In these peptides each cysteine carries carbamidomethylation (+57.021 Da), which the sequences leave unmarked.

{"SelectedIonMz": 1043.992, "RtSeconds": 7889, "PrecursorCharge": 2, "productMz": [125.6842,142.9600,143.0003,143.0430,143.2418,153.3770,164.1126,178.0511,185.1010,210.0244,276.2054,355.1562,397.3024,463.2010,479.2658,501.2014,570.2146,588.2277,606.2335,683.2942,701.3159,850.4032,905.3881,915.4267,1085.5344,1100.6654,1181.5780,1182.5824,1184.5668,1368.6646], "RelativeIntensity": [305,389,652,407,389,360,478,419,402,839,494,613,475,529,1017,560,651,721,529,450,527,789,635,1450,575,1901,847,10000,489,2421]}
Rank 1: SSATSGDIWPGLSAYDNSPR(+6) (strong)
PTMs: a heavy SILAC label on R20; Chemical formula: C83[13C]6H133N25O33; Calculated monoisotopic mass: 2085.9699 Da; Matched intensity: 61%; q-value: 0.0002; From protein: Bcl-2-associated transcription factor 1 (BCLAF1, Q9NYF8); Location: 205-224; Species: Homo sapiens
Peak annotations:
  1182.58 y11
  1368.66 y12
  915.43 y8
  479.27 y4
  588.23 b7-H2O
  905.39 b9
  1085.53 y10
  606.23 b7
  701.32 b8-H2O
  164.11 y1-NH3

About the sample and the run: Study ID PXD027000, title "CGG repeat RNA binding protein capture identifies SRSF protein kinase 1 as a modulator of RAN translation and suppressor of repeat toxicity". Taxon: Homo sapiens. The protease here was trypsin. Instrument: Orbitrap Fusion, HCD.